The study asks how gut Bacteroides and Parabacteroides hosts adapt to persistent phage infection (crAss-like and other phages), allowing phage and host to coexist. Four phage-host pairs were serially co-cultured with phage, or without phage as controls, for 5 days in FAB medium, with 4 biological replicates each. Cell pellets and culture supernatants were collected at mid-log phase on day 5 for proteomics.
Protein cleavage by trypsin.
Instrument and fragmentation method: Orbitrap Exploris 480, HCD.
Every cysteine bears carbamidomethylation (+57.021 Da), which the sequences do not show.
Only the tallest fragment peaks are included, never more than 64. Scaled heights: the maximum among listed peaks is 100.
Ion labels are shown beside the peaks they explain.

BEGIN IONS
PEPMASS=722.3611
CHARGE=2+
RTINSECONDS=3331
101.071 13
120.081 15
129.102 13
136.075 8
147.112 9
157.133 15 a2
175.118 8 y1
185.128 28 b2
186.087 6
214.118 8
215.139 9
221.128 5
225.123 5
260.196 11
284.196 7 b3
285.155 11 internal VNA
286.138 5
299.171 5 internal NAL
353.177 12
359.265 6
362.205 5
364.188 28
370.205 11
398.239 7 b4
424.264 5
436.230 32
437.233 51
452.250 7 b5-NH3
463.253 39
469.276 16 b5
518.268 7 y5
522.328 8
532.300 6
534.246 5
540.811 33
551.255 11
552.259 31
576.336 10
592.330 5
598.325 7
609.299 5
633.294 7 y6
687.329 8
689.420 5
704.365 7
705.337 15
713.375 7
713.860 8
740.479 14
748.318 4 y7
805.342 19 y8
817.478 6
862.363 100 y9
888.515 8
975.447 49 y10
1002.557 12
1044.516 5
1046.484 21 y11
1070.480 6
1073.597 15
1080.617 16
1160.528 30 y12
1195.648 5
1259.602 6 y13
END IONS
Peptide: ALVNALGGDDNAGTR (prob. 0.99)
Mods: none
Molecular formula: C58H98N20O23
Bond coverage: 10 of 14
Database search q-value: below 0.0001
Precursor neutral mass: 1442.708 Da
Order not fixed by the main ion series: A1-L2, N11-T14